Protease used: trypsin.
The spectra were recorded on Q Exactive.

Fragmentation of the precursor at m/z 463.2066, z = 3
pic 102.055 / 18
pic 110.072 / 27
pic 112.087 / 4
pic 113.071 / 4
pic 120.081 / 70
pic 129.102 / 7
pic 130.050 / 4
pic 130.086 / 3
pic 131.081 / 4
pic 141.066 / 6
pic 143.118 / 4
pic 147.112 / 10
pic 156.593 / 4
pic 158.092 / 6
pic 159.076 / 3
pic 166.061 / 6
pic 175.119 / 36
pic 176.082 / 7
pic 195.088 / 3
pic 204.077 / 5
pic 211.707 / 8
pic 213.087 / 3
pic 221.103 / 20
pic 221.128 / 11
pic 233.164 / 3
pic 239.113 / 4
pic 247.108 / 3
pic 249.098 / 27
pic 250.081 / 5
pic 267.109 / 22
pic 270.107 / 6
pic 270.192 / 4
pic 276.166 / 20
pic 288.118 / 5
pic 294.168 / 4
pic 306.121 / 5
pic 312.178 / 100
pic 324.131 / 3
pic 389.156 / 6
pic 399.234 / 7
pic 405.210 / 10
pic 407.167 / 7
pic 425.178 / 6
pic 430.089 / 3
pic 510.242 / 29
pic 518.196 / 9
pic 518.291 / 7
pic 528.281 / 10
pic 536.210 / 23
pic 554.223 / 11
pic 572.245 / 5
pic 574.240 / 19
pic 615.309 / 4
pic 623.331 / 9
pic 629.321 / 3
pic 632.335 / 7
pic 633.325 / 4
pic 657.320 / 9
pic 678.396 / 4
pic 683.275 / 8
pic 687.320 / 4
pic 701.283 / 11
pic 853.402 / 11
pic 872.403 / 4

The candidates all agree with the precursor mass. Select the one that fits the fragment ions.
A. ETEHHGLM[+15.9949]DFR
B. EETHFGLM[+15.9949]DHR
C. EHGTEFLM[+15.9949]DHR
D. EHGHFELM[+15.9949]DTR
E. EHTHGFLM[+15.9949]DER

Option: C; peptide: EHGTEFLM[+15.9949]DHR. Count of matched b and y ions: 2 for A, 7 for B, 10 for C, 4 for D and 2 for E.

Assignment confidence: 0.99
Peak identities: 312.18 is y_2, 120.08 is immonium F, 175.12 is y_1, 510.24 is y_4-CH4SO, 249.10 is b_2-H2O, 110.07 is immonium H, 536.21 is b_5-H2O, 267.11 is b_2, 574.24 is y_4, 102.06 is a_1, 701.28 is b_6, 554.22 is b_5, 683.28 is b_6-H2O, 407.17 is b_4-H2O, 158.09 is y_1-NH3, 270.11 is internal-GTE-H2O, 425.18 is b_4, 141.07 is internal-GT-H2O, 288.12 is internal-GTE, 306.12 is b_3-H2O, 687.32 is y_5, 156.59 is y_2²⁺, 239.11 is a_2, 294.17 is y_2-H2O, 131.08 is internal-GT-CO, 112.09 is immonium R-NH3, 195.09 is internal-HG, 324.13 is b_3, 159.08 is internal-GT